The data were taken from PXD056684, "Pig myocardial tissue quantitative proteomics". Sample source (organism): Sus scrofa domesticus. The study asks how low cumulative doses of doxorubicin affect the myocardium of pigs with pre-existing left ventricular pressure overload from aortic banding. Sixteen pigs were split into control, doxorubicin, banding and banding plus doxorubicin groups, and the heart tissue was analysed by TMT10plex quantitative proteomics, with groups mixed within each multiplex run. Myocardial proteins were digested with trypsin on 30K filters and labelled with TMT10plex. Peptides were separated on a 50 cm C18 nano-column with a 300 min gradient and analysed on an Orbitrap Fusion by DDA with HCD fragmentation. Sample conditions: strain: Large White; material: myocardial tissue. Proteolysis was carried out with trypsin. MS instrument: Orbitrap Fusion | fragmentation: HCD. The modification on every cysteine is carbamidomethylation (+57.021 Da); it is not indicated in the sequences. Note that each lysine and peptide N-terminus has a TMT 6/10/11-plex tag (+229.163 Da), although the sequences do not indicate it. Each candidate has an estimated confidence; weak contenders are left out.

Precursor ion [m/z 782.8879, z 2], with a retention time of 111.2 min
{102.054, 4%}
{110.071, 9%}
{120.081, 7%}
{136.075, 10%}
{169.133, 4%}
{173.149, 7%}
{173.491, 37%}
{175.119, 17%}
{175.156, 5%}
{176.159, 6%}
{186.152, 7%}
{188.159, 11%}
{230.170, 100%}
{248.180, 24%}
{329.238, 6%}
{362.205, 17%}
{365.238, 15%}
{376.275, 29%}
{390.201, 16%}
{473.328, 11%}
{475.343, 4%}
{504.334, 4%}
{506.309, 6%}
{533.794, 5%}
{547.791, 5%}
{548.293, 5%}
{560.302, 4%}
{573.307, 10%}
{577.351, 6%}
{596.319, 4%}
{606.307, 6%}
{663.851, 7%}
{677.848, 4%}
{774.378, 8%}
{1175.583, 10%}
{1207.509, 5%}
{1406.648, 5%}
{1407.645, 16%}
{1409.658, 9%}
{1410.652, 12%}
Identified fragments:
  102.054 immonium E
  120.081 immonium F
  175.119 y1
  230.170 whole tag
  362.205 a1
  390.201 b1
  506.309 y4
  774.378 precursor-NH3^2
  1175.583 y9
Rank 1: CPWQEEAFIR
Confidence: fairly high
Modified residues: only the fixed ones
Chemical formula: C68[13C]4H106N17[15N]O19S
Precursor mass error: -6.0 ppm
Share of listed intensity explained: 39%
Order taken from the database: P2-E6, A7-I9